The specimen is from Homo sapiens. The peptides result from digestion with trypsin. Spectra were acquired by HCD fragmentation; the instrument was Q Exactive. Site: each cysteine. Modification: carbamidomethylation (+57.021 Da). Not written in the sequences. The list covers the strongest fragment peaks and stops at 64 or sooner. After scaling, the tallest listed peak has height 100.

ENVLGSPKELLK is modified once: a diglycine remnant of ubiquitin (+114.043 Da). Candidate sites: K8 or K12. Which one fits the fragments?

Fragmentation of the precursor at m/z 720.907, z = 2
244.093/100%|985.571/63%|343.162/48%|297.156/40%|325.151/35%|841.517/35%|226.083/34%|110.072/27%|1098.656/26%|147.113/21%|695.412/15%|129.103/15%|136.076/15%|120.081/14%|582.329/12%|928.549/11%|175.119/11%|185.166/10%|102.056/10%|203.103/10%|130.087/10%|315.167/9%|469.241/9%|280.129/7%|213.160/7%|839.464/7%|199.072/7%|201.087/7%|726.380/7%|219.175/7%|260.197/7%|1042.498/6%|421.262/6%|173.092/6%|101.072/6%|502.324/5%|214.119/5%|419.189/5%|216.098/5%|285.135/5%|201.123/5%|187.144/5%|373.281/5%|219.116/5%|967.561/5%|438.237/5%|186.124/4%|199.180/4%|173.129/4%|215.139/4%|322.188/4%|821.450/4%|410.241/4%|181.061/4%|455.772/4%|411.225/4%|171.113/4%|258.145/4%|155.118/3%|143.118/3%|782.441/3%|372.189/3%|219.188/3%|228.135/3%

Modification at K8 explains y1 at 147.113, y2 at 260.197 and y4 at 502.324; modification at K12 does not. The residue carrying it is K8: ENVLGSPK[GG]ELLK.

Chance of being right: 99%
Peaks accounted for: y1 (147.113), y2 (260.197), y3 (373.281), y4 (502.324), y6 (841.517), y6^2+ (421.262), y7 (928.549), y8 (985.571), y9 (1098.656), b2 (244.093), b3 (343.162), y1-18 (129.103), y1-17 (130.087), y7-18^2+ (455.772), y8-18 (967.561), b2-18 (226.083), b3-18 (325.151), b4-18 (438.237), a1 (102.056), a2 (216.098), a3 (315.167), int. LG-28 (143.118), int. LG (171.113), int. VL-28 (185.166), int. NV-28 (186.124), int. VL (213.160), int. NV (214.119), int. LGS (258.145), int. K[GG]E (372.189), int. PK[GG]E (469.241), int. PK[GG]EL (582.329), int. PK[GG]ELL (695.412)